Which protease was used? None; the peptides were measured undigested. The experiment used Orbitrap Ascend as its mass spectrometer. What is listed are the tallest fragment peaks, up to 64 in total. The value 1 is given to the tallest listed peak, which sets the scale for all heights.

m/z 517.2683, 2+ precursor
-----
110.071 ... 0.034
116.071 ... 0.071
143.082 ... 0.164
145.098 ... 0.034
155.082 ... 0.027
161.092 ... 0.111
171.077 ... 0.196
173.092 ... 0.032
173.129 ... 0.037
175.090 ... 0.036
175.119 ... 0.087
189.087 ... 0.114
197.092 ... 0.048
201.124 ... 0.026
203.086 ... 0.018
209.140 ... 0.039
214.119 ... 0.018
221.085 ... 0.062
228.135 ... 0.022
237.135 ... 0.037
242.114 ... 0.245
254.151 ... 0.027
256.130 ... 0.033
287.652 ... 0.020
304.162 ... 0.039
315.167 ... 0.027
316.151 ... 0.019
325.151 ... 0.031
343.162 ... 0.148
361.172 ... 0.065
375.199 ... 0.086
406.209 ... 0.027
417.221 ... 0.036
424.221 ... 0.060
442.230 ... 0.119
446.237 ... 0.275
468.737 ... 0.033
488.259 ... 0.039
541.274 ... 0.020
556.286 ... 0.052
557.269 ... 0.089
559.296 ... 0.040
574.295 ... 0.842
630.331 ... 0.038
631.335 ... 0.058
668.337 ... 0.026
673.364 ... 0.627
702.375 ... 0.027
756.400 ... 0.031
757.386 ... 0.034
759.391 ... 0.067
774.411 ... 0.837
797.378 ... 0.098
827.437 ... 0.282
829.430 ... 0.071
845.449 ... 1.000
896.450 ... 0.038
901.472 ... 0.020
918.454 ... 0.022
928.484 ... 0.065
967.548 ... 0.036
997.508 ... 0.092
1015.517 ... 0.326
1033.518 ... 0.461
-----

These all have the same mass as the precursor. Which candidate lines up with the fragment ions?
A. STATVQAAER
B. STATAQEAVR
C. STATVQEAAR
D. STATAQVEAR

A

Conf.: secure
Fragment ions:
175.119,y1
304.162,y2
375.199,y3
446.237,y4
574.295,y5
287.652,y5^2
673.364,y6
774.411,y7
845.449,y8
189.087,b2
361.172,b4
556.286,y5-H2O
557.269,y5-NH3
756.400,y7-H2O
757.386,y7-NH3
827.437,y8-H2O
928.484,y9-H2O
171.077,b2-H2O
242.114,b3-H2O
343.162,b4-H2O
442.230,b5-H2O
161.092,a2
143.082,int AA
145.098,int TA-CO
155.082,int TA-H2O
173.092,int TA
173.129,int TV-CO
201.124,int TV
228.135,int VQ